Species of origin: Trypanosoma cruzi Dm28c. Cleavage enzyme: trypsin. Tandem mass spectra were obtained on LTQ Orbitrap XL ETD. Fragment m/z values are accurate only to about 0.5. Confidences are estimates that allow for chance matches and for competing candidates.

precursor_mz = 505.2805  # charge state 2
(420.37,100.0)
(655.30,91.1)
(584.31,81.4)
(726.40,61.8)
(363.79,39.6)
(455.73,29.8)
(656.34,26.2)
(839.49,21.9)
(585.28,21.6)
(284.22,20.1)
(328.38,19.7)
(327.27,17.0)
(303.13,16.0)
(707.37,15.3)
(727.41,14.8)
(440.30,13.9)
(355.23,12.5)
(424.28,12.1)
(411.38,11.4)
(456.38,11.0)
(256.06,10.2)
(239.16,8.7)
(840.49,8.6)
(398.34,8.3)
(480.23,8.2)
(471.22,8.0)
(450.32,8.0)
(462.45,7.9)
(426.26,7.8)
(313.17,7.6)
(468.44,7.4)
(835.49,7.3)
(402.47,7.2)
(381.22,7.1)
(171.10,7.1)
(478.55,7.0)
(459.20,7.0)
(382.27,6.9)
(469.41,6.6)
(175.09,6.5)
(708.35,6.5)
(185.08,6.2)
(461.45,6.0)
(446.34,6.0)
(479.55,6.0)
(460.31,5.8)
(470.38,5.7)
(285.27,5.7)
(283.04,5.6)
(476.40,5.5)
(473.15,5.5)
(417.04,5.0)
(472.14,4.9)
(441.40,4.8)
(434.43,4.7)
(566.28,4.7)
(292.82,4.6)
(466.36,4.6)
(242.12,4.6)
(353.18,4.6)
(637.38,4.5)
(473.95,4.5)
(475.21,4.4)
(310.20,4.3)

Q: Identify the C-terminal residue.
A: Arginine, symbol R.

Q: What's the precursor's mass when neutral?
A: 1008.546 Da = 2 × (m/z − 1.00728).

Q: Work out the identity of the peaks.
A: 175.09 (y1), 303.13 (y2), 440.30 (y3), 584.31 (y5), 655.30 (y6), 328.38 (y6++), 726.40 (y7), 363.79 (y7++), 839.49 (y8), 420.37 (y8++), 455.73 (y9++), 171.10 (b2), 284.22 (b3), 355.23 (b4), 426.26 (b5), 707.37 (b8), 835.49 (b9), 480.23 (y4-NH3), 566.28 (y5-H2O), 637.38 (y6-H2O), 411.38 (y8-H2O++), 327.27 (a4), 441.40 (y3 isotope), 585.28 (y5 isotope), 656.34 (y6 isotope), 727.41 (y7 isotope), 840.49 (y8 isotope)

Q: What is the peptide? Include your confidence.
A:
#1 VALAASGHQR (0.99)

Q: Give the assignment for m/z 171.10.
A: Ion: b2. m/z: 171.10. Corresponds to the first 2 residues (VA), charge 1+.

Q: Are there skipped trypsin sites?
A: Zero missed sites.